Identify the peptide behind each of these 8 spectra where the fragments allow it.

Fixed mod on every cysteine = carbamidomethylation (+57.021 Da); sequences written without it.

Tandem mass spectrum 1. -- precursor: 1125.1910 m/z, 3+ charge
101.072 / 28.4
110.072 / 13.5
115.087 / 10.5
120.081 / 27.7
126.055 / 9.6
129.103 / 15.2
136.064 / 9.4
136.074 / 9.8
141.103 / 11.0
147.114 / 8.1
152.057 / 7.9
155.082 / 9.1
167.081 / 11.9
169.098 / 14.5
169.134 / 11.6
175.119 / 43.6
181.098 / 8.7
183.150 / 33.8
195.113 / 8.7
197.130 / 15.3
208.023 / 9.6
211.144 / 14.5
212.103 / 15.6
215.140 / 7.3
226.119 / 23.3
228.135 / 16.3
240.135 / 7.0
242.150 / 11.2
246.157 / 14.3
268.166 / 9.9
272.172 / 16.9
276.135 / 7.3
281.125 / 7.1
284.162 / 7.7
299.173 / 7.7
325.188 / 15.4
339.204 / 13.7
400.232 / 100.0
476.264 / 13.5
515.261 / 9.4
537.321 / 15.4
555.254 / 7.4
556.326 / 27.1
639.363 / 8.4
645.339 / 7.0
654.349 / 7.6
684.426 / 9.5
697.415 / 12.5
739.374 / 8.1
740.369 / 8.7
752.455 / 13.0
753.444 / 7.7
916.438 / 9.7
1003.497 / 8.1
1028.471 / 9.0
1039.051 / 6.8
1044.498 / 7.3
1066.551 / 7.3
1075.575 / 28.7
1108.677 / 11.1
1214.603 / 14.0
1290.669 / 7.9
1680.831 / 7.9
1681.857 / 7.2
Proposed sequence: GPVAGHM(ox)SQFTS(ph)PNLAPIQQGLQCQLDPQR with an M+2 precursor (confidence 40%); or GPVAGHM(ox)SQFT(ph)SPN(deam)LAPIQQGLQCQLDPQR with an M+1 precursor (confidence 20%); or GPVAGHM(ox)SQFT(ph)SPNLAPIQQ(deam)GLQCQLDPQR with an M+1 precursor (confidence 10%); or GPVAGHM(ox)SQFT(ph)SPNLAPIQ(deam)QGLQCQLDPQR with an M+1 precursor (confidence 10%)
Identified fragments (best match): {"y3": 400.232, "y1": 175.119, "Imm-Q": 101.072, "Imm-F": 120.081, "int. VAG": 228.135, "b4": 325.188, "y10": 1214.603, "int. PIQ": 339.204, "Imm-H": 110.072, "int. PVA": 268.166, "y7": 916.438, "y4": 515.261, "b2": 155.082, "b10": 1028.471, "y6-NH3": 739.374, "y14": 1680.831, "int. NLA": 299.173, "y8": 1044.498}

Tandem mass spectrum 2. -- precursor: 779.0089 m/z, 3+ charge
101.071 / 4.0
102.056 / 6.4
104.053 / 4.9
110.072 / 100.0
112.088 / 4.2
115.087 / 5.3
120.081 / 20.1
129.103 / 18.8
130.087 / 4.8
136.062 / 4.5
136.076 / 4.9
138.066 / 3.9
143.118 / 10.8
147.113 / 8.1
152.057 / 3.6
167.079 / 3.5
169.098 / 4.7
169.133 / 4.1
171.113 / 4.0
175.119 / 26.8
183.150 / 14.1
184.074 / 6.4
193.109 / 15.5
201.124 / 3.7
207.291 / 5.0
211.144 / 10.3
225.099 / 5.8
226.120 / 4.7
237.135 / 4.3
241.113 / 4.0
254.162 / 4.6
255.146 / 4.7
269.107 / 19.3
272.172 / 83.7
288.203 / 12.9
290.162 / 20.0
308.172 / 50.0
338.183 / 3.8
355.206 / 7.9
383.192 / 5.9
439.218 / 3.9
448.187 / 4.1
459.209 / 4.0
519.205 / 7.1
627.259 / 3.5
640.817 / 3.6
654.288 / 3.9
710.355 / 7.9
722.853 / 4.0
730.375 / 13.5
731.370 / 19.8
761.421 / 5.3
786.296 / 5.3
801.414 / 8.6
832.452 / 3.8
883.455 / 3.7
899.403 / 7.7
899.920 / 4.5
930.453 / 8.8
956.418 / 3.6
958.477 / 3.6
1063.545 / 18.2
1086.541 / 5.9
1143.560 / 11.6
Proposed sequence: AVHMSGAMGGGHGGVEAPMFT(ph)PR with an M+1 precursor (confidence 99%)
Protein's organism: Neurospora crassa | Residues whose order the peaks leave open: A1-V2, M4-T21
Identified fragments: {"Imm-H": 110.072, "y2": 272.172, "b3": 308.172, "y1": 175.119, "Imm-F": 120.081, "b3-H2O": 290.162, "int. HM": 269.107, "y6-H3PO4": 730.375, "y11-H3PO4": 1143.560, "a2": 143.118, "y8-H3PO4": 930.453, "y7-H3PO4": 801.414, "y3-H3PO4": 355.206, "Imm-E": 102.056, "y10-H3PO4": 1086.541, "Imm-M": 104.053, "int. AP": 169.098, "y2-NH3": 255.146, "y2-H2O": 254.162, "int. VH": 237.135, "Imm-R-NH3": 112.088, "b2": 171.113, "int. HM-CO": 241.113, "y12-H3PO4 2+": 640.817}

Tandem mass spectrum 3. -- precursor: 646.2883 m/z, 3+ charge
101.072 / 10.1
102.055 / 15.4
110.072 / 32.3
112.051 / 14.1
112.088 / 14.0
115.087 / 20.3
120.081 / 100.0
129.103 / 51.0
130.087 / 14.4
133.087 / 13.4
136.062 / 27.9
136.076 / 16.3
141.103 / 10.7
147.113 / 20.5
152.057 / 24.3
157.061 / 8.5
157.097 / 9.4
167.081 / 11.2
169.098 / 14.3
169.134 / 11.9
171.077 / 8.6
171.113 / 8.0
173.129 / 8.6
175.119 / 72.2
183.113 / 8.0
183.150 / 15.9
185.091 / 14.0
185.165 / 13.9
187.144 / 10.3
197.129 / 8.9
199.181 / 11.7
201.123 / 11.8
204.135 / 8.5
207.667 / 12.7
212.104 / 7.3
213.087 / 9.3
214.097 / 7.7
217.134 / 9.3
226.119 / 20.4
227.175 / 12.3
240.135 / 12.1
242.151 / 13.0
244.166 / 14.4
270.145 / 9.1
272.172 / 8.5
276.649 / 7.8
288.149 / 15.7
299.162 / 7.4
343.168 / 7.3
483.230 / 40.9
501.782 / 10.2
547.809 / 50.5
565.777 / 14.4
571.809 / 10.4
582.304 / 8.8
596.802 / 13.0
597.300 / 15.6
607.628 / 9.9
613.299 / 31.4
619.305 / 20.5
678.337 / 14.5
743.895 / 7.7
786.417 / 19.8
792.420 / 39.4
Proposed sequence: ARDGT(ph)PQPLTEDERDR with an M+1 precursor (confidence 70%)
Identified fragments: {"y1": 175.119, "b5-H3PO4": 483.230, "parent-H3PO4 3+": 613.299, "y4 2+": 288.149, "Imm-E": 102.055, "y11 2+": 678.337, "y9 2+": 565.777, "Imm-R-NH3": 112.088, "Imm-Q": 101.072}

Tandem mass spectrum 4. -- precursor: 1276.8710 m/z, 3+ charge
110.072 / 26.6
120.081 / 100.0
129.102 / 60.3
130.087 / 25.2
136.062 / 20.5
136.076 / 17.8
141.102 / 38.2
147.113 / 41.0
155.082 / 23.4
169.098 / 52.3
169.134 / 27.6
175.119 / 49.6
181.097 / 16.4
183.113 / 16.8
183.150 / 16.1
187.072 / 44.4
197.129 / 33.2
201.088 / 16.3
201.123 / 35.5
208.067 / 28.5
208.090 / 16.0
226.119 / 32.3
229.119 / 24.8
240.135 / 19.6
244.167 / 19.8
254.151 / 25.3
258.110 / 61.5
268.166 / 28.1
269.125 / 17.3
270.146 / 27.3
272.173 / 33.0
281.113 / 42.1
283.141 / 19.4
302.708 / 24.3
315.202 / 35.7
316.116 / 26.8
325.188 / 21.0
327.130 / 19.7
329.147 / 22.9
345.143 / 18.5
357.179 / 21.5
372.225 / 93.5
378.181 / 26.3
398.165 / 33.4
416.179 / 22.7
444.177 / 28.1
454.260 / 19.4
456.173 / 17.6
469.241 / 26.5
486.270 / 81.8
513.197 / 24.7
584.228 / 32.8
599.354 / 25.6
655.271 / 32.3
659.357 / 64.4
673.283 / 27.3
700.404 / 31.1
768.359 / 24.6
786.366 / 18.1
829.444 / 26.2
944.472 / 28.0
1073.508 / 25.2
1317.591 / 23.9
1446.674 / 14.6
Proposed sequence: LSAGEADAAPFSENGPAGDDLS(ph)DLEDEEDETLNGPAK with an M+2 precursor (confidence 40%); or LSAGEADAAPFS(ph)ENGPAGDDLSDLEDEEDETLNGPAK with an M+2 precursor (confidence 30%); or LSAGEADAAPFS(ph)EN(deam)GPAGDDLSDLEDEEDETLNGPAK with an M+1 precursor (confidence 20%)
Protein's organism: Neurospora crassa
Identified fragments (best match): {"Imm-F": 120.081, "y4": 372.225, "y5": 486.270, "int. AGE": 258.110, "y1-H2O": 129.102, "y1": 147.113, "y3": 315.202, "b2": 201.123, "int. GPA": 226.119, "y7": 700.404, "y9": 944.472, "int. EAD": 316.116, "y5-NH3": 469.241, "y8": 829.444, "y6": 599.354, "b3-H2O": 254.151, "y10": 1073.508, "y1-NH3": 130.087, "b9-H2O": 768.359, "y12": 1317.591, "int. AGEA": 329.147, "a3": 244.167, "int. AAP": 240.135, "int. GPAG": 283.141, "int. SAGE": 345.143, "b9": 786.366, "int. PAGDD": 456.173, "int. NGP": 269.125, "b2-H2O": 183.113}

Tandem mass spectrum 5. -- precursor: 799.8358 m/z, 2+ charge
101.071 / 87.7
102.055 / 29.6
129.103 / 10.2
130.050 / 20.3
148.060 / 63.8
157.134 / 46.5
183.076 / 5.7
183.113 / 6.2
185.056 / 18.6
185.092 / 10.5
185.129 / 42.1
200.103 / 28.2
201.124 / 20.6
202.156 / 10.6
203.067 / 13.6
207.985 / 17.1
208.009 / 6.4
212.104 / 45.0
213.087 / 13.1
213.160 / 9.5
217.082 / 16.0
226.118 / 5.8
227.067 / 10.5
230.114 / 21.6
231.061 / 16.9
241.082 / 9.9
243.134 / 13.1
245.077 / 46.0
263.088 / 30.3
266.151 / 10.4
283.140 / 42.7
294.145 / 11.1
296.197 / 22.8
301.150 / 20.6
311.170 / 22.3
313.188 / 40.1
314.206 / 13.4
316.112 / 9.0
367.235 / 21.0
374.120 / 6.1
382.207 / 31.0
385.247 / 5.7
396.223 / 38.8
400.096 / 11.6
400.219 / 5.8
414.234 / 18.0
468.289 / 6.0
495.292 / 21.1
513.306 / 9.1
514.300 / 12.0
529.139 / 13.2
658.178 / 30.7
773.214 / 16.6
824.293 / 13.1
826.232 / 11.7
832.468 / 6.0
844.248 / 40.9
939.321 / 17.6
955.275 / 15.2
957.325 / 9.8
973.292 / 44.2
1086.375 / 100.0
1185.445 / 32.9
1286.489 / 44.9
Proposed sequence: IAQTVIEADEEDDE with a sodium ion in place of a proton (+21.982 Da) (unlocalised) (confidence 90%)
Protein's organism: Neurospora crassa
Identified fragments: {"y9": 1086.375, "Imm-Q": 101.071, "y1": 148.060, "a2": 157.134, "y2-H2O": 245.077, "int. QT-H2O": 212.104, "y11": 1286.489, "y8": 973.292, "int. AQT-H2O": 283.140, "b2": 185.129, "y7": 844.248, "b3": 313.188, "b4-H2O": 396.223, "y10": 1185.445, "y5": 658.178, "y2": 263.088, "Imm-E": 102.055, "int. AQ": 200.103, "int. TVI-H2O": 296.197, "int. QT": 230.114, "b5-H2O": 495.292, "int. TV": 201.124, "int. AQT": 301.150, "y1-H2O": 130.050, "b4": 414.234, "int. DD": 231.061, "y6": 773.214, "y8-H2O": 955.275, "int. DD-CO": 203.067, "int. TVI": 314.206, "y4": 529.139, "int. IE": 243.134, "y7-H2O": 826.232, "int. VI": 213.160, "b5": 513.306, "int. EAD": 316.112, "int. TV-H2O": 183.113, "int. AQTV": 400.219}

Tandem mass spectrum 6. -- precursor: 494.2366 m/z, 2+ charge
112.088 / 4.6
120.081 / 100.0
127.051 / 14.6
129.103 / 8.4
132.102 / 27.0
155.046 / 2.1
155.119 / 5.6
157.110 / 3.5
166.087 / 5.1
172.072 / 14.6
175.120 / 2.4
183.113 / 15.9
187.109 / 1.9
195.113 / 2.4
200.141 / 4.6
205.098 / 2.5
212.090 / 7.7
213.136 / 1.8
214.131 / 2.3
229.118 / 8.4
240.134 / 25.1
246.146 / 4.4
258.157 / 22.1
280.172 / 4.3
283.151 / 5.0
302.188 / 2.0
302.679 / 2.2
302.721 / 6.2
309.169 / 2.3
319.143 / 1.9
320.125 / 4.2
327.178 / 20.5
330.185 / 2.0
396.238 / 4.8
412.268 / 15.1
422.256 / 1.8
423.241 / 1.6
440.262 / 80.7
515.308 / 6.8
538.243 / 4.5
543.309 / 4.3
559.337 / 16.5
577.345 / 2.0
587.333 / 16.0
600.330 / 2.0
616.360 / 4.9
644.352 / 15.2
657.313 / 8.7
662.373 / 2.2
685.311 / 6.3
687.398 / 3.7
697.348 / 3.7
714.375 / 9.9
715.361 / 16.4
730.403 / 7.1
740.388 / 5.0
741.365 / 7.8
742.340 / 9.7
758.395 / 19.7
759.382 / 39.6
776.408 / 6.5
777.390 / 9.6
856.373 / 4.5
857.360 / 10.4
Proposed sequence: RTS(ph)IFGNL (confidence 50%); or RTS(ph)LFGNL (confidence 50%)
These differ only by I and L, which have the same mass.
Identified fragments (best match): {"Imm-F": 120.081, "b4-H3PO4": 440.262, "y1": 132.102, "b2": 258.157, "b3-H3PO4": 327.178, "b7-H3PO4": 758.395, "b5-H3PO4": 587.333, "b6-H3PO4": 644.352, "int. GN": 172.072, "b6": 742.340, "a5": 657.313, "y2-NH3": 229.118, "b5": 685.311, "Imm-R-NH3": 112.088, "b7": 856.373, "b4": 538.243, "y2": 246.146, "int. FG": 205.098, "int. FGN": 319.143}

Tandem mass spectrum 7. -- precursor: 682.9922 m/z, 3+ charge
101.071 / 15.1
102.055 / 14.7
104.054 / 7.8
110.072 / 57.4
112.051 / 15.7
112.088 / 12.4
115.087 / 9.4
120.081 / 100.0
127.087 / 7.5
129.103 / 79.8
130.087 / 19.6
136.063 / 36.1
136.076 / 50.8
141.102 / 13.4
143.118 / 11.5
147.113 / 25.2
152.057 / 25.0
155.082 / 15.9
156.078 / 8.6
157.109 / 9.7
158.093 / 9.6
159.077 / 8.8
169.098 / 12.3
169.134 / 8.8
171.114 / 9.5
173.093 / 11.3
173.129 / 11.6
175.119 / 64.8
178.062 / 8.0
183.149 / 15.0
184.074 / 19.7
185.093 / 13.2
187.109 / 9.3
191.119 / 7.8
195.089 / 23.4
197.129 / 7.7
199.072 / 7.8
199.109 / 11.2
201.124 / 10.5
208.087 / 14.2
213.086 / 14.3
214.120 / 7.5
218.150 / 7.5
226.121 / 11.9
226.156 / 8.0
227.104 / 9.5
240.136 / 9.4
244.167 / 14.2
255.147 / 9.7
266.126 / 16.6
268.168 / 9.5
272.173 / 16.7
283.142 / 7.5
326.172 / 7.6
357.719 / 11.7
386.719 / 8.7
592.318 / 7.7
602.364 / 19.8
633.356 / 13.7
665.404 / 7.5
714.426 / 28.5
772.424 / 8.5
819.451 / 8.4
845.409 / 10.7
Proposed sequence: GHALGVGIGGVNAGS(ph)EEGKEK with an M+1 precursor (confidence 75%)
Identified fragments: {"y1-H2O": 129.103, "Imm-H": 110.072, "y1": 147.113, "b2": 195.089, "y1-NH3": 130.087, "b3": 266.126, "Imm-E": 102.055, "y8-H3PO4": 845.409, "b10": 819.451, "b7": 592.318}

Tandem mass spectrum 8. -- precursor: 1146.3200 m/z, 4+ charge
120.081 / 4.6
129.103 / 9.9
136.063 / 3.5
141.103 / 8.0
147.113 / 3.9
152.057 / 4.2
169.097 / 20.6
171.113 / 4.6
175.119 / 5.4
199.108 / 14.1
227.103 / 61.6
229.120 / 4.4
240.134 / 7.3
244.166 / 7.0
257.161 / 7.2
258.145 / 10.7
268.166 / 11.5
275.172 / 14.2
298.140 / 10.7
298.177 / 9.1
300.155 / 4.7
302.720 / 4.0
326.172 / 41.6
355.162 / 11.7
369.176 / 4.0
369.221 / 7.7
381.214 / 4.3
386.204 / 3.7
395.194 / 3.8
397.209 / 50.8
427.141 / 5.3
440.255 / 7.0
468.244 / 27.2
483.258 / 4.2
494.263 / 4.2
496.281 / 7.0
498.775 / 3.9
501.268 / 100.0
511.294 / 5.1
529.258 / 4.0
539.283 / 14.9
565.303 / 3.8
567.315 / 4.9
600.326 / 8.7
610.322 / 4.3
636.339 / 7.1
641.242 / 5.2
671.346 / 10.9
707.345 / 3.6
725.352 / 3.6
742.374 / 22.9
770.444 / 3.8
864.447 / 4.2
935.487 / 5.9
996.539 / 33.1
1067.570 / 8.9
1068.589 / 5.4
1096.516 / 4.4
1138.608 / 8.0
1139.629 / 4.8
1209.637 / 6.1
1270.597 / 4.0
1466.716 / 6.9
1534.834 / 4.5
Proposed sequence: VAENLQEVLALVGQHFEHS(ph)KTTTEGLQTKVINAM(ox)PT(ph)VNEK with an M+2 precursor (confidence 15%); or VAENLQEVLALVGQHFEHSKT(ph)TTEGLQTKVINAM(ox)PT(ph)VNEK with an M+2 precursor (confidence 10%); or VAENLQEVLALVGQHFEHSKTTT(ph)EGLQTKVINAM(ox)PT(ph)VNEK with an M+2 precursor (confidence 5%); or VAENLQEVLALVGQHFEHSKTT(ph)TEGLQTKVINAM(ox)PT(ph)VNEK with an M+2 precursor (confidence 5%)
Too few site-determining ions to place the modification firmly.
Identified fragments (best match): {"b9": 996.539, "y2-H2O": 258.145, "y1-H2O": 129.103, "b10": 1067.570, "y17-H3PO4 2+": 935.487, "b3": 300.155, "Imm-F": 120.081, "b2": 171.113, "y1": 147.113}

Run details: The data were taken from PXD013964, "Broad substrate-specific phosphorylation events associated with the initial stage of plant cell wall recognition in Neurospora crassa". The sample comes from Neurospora crassa. Protease for the digest: trypsin. The instrument in this experiment was Q Exactive.